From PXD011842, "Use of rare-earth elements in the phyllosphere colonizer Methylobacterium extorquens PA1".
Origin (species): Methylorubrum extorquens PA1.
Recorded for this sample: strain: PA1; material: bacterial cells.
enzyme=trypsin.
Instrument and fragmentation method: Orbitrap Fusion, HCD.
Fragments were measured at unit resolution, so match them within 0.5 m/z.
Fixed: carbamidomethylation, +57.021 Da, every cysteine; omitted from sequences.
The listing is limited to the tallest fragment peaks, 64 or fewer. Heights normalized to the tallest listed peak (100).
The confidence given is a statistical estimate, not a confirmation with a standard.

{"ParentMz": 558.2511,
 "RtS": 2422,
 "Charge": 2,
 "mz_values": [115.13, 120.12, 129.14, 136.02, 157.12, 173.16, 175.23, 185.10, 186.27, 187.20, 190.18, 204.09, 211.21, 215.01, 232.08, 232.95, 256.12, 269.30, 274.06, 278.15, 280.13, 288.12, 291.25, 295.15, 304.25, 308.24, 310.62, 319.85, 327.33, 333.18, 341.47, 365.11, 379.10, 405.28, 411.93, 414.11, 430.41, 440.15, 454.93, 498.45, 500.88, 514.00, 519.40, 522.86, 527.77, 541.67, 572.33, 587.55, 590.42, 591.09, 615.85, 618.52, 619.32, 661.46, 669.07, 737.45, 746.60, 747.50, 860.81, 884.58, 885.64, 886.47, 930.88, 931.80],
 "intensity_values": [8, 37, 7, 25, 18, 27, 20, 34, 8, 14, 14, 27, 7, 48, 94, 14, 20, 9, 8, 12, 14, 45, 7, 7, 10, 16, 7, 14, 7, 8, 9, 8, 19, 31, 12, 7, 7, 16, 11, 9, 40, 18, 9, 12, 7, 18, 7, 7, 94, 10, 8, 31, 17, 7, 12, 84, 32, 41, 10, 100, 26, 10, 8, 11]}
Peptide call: ACFFGQTER, 0.99
PTMs: only the fixed ones
Molecular formula: C48H70N14O15S
Share of listed intensity explained: 43%
Backbone bonds with an ion: 7 of 8
Stretches of unproven order: G5-Q6
Fragment annotation: {"Imm-F": 120.12, "y1-H2O+": 157.12, "y1+": 175.23, "a2+": 204.09, "b2+": 232.08, "y2+": 304.25, "b3+": 379.10, "y3+": 405.28, "y8++": 522.86, "y5-H2O+": 572.33, "y5+": 590.42, "y6+": 737.45, "y7+": 884.58, "y7+ iso1": 885.64}